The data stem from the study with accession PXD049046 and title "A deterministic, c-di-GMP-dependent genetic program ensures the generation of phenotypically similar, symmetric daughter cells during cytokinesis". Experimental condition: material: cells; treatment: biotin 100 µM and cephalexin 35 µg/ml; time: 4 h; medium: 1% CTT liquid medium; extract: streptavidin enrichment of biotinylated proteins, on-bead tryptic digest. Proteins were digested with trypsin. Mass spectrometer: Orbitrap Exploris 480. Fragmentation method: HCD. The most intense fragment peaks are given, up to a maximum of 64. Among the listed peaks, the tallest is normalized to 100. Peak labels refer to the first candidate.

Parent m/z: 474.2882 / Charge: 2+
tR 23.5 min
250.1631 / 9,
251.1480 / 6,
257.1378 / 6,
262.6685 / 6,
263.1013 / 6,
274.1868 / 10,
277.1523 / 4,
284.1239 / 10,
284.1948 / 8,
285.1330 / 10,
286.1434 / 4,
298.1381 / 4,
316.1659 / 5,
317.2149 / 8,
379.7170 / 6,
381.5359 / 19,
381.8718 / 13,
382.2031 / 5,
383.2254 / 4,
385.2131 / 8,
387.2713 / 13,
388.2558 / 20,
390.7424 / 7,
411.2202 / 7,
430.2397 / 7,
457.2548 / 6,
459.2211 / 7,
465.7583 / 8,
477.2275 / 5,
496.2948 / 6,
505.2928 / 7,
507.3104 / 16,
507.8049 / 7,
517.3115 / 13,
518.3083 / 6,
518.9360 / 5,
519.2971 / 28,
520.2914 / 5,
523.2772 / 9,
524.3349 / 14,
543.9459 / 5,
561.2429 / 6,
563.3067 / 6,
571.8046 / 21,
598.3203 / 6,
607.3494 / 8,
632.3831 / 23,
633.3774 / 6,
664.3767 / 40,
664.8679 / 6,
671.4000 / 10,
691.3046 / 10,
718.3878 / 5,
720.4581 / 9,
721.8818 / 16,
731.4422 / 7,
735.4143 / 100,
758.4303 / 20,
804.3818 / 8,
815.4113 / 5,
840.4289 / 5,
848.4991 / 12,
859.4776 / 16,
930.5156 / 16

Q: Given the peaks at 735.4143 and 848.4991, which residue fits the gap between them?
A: A gap of 113.0848 fits leucine or isoleucine (L/I), residue mass 113.0841.

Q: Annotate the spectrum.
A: b3 = 284.19, y4 = 517.31, y5 = 664.38, y6-NH3 = 718.39, y6 = 735.41, y7 = 848.50

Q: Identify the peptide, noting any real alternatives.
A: VLAFTLQR
Probability correct: 99%

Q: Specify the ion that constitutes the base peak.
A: The ion y6 gives the peak at m/z 735.4143; it corresponds to the last 6 residues (AFTLQR), charge 1+.

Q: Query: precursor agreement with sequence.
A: Compared with the calculated m/z (474.2873), the error amounts to +1.9 ppm.